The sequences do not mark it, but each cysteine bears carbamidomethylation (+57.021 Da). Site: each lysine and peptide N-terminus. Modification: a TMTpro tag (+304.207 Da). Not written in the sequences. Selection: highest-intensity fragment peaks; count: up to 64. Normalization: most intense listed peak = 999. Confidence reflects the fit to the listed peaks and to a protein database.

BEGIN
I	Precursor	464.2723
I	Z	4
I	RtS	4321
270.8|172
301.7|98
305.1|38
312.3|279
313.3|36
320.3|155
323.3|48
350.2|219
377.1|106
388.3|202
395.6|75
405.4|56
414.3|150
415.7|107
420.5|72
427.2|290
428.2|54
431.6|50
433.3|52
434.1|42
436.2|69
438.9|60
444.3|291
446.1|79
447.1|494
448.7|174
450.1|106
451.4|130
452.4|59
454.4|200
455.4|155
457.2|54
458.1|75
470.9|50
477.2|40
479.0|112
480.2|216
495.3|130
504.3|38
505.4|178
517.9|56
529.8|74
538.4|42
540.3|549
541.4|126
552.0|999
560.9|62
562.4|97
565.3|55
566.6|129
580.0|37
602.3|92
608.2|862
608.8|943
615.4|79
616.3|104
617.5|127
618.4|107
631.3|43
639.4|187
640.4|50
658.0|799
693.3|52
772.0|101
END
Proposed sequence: SMVRPGGLLVIDHR (0.99)
Chemical formula: C75[13C]7H141N23[15N]2O21S; Theoretical neutral mass: 1853.0630 Da; Backbone bonds with an ion: 6 of 13; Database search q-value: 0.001; From protein: Glycine N-methyltransferase (Gnmt, Q9QXF8); Taxon: Mus musculus; Precursor neutral mass: 1853.060 Da; Residues whose order the peaks leave open: S1-G7, H13-R14
Peaks accounted for: 312.3 y2, 427.2 y3, 540.3 y4, 270.8 y4++, 639.4 y5, 320.3 y5++, 433.3 y7++, 552.0 b8++, 608.8 b9++, 658.0 b10++, 772.0 b12++, 505.4 b2-H2O, 495.3 b7++ or a2, 428.2 y3 iso1, 541.4 y4 iso1, 640.4 y5 iso1

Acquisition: Species of origin: Mus musculus. Sample details: material: liver; mixed channels: liver from 8 mouse strains (129S1/SvImJ, A/J, C57BL/6J, CAST/EiJ, NOD/ShiLtJ, NZO/HlLtJ, PWK/PhJ, WSB/EiJ). Peptides were generated by digestion with trypsin. Data were collected with CID fragmentation on Orbitrap Eclipse. Fragments were measured at unit resolution, so match them within 0.5 m/z.